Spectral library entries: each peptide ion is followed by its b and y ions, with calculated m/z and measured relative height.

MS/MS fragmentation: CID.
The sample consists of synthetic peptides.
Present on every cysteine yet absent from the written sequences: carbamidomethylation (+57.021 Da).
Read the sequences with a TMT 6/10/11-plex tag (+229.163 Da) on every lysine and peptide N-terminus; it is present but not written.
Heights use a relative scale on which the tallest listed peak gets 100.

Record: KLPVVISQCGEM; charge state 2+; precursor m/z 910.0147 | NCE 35
496.153	13	y4+
554.897	42	b6++
587.428	38	b1+
598.413	13	b7++
624.212	5	y5+
662.442	18	b8++
700.512	46	b2+
711.244	12	y6+
742.457	34	b9++
770.968	20	b10++
797.565	2	b3+
824.328	8	y7+
835.489	100	b11++
896.633	21	b4+
923.396	3	y8+
995.702	55	b5+
1108.786	79	b6+
1119.517	14	y10+
1195.818	21	b7+
1232.601	6	y11+
1323.876	19	b8+

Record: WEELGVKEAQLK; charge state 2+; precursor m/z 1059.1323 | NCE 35
376.276	58	y1+
416.250	24	b1+
489.360	24	y2+
545.292	33	b2+
587.882	9	y6++
617.418	29	y3+
650.887	4	b7++
665.927	32	y8++
674.335	85	b3+
688.456	89	y4+
715.408	18	b8++
722.469	31	y9++
750.927	22	b9++
786.990	9	y10++
787.419	80	b4+
814.956	63	b10++
817.498	51	y5+
844.440	43	b5+
851.511	24	y11++
871.498	27	b11++
943.509	52	b6+
1174.756	87	y6+
1273.824	24	y7+
1300.767	50	b7+
1330.846	100	y8+
1429.809	81	b8+
1443.930	61	y9+
1500.846	32	b9+
1572.973	35	y10+
1628.905	47	b10+
1702.015	32	y11+
1741.989	64	b11+

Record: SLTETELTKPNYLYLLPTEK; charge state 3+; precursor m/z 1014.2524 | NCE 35
317.202	2	b1+
376.276	10	y1+
430.286	4	b2+
505.318	5	y2+
531.334	3	b3+
606.366	5	y3+
660.377	9	b4+
703.419	98	y4+
731.432	53	b9++
761.424	4	b5+
779.958	1	b10++
816.503	27	y5+
836.980	15	b11++
890.467	13	b6+
918.511	35	b12++
929.587	20	y6+
969.079	11	y12++
975.053	34	b13++
1003.551	4	b7+
1019.603	2	y13++
1056.585	76	b14++
1076.145	4	y14++
1092.650	20	y7+
1104.599	16	b8+
1113.127	100	b15++
1140.666	4	y15++
1169.669	78	b16++
1191.190	10	y16++
1205.734	8	y8+
1255.712	4	y17++
1306.235	4	y18++
1333.241	1	b19++
1362.777	4	y19++
1368.798	3	y9+
1461.856	11	b9+
1579.893	18	y11+